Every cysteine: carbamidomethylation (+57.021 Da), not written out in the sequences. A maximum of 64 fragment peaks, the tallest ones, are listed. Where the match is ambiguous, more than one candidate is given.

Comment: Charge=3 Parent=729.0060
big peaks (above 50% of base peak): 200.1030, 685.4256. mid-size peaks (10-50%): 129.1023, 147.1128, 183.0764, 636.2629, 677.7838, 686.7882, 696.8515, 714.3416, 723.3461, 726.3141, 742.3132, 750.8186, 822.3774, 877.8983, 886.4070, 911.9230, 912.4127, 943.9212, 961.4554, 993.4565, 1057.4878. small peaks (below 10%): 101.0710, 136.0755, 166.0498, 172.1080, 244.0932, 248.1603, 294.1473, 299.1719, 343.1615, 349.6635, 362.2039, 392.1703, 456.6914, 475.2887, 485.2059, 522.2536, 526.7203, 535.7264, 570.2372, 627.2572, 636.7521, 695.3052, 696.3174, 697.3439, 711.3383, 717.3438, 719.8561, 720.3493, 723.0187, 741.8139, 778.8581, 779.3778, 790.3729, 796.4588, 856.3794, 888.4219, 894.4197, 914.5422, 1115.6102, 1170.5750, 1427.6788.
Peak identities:
- imm Q, 101.0710
- y1-H2O, 129.1023
- imm Y, 136.0755
- y1, 147.1128
- a2, 172.1080
- b2-NH3, 183.0764
- b2, 200.1030
- internal-DQ, 244.0932
- y2, 294.1473
- b3, 299.1719
- internal-QVD, 343.1615
- y4, 522.2536
- y12^2, 714.3416
- y13^2, 778.8581
- y14-CH4SO^2, 790.3729
- y14^2, 822.3774
- y15-NH3^2, 877.8983
- y7, 894.4197
- y16-CH4SO^2, 911.9230
- y16^2, 943.9212
- y17-CH4SO^2, 961.4554
- y17^2, 993.4565
- y8, 1057.4878
- y9, 1170.5750
- y12, 1427.6788
Match: AQVDQSEGAEIYDKEEVM[Oxidation]K (0.99)
PTMs: oxidation on M18
Molecular formula: C91H145N23O37S
Theoretical neutral mass: 2183.9892 Da
Error: +3.2 ppm
Backbone bonds with an ion: 11 of 18
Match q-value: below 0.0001
Measured neutral mass: 2183.996 Da
Order not fixed by the main ion series: A1-Q2, D4-Q5, G8-E10, D13-E15, E16-V17
Likely co-fragmented peptide: MDRWHGEGTSNTQPLLNTK, charge 3, m/z 729.02; its peaks: y2 248.1603, y3 362.2039, y4 475.2887, y6 685.4256, b5 726.3141, y10 1115.6102

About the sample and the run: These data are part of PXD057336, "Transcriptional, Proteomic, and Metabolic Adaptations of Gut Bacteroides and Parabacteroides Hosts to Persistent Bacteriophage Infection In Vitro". Proteolysis was carried out with trypsin. Recorded with HCD fragmentation (instrument: Orbitrap Exploris 480).